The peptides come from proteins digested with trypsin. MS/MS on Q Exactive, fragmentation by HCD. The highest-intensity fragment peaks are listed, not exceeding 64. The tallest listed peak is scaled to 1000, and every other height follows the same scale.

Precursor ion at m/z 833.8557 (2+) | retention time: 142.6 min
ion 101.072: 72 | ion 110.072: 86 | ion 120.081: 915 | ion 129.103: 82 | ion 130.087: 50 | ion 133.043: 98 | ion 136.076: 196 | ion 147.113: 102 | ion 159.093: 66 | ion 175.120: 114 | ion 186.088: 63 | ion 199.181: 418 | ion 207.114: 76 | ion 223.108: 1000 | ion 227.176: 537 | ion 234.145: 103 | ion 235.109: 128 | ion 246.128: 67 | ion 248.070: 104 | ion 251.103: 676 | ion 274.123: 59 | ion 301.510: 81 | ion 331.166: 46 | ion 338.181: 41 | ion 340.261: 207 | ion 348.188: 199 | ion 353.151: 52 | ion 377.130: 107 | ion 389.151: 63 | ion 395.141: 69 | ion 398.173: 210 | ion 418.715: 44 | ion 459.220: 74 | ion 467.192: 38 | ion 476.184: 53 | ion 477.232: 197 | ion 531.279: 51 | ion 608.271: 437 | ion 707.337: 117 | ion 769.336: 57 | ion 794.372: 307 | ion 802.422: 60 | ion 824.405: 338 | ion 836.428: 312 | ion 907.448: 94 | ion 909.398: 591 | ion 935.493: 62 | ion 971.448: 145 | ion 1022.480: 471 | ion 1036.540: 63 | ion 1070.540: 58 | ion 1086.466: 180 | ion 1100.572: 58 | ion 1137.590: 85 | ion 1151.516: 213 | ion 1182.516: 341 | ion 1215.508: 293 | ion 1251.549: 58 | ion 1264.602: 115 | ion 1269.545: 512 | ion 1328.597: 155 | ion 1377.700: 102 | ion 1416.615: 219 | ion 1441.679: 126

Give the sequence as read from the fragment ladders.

The uncharged mass of the precursor at m/z 833.8557 (2+) is 1665.697 Da.

The y-ion series, read from the C-terminus, with a start of 19.018 (water plus a proton):
y1 147.113: +128.095 = K
y2 234.145: +87.032 = S
y3 348.188: +114.043 = N
y4 477.232: +129.044 = E
y5 608.271: +131.039 = M
y6 707.337: +99.066 = V
y7 794.372: +87.035 = S
y8 909.398: +115.026 = D
y9 1022.480: +113.082 = L/I
y10 1182.516: +160.036 = C(+57.02)
y11 1269.545: +87.029 = S
y12 1416.615: +147.070 = F
From the last y ion to the whole peptide (MH+): 250.09 = a mass that would fit S + Y

Reading from the N-terminal end, the b series starts at a proton (1.007):
b2 251.103: +250.096 = a mass that would fit S + Y
b3 398.173: +147.070 = F

Together the steps give [gap 250.096]FSC[+57.0215]LDSVMENSK, with each open stretch written as its mass. Leu and Ile weigh the same, so both are written L.

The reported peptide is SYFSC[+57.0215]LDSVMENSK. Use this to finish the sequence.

- SY: calculated 250.095, observed 250.096
Total: 1665.701 Da calculated, 1665.697 Da from the precursor.

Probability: 0.99
Peaks accounted for:
m/z 120.081: F immonium
m/z 129.103: y_1-H2O
m/z 130.087: y_1-NH3
m/z 133.043: C(cam) immonium
m/z 136.076: Y immonium
m/z 147.113: y_1
m/z 207.114: internal FS-CO
m/z 223.108: a_2
m/z 234.145: y_2
m/z 235.109: internal FS
m/z 246.128: internal C[+57.0215]L-CO
m/z 248.070: internal SC[+57.0215]
m/z 251.103: b_2
m/z 274.123: internal C[+57.0215]L
m/z 348.188: y_3
m/z 377.130: internal FSC[+57.0215]-H2O
m/z 389.151: internal C[+57.0215]LD
m/z 395.141: internal FSC[+57.0215]
m/z 398.173: b_3
m/z 459.220: y_4-H2O
m/z 467.192: b_4-H2O
m/z 476.184: internal SC[+57.0215]LD
m/z 477.232: y_4
m/z 608.271: y_5
m/z 707.337: y_6
m/z 794.372: y_7
m/z 909.398: y_8
m/z 1022.480: y_9
m/z 1182.516: y_10
m/z 1269.545: y_11
m/z 1416.615: y_12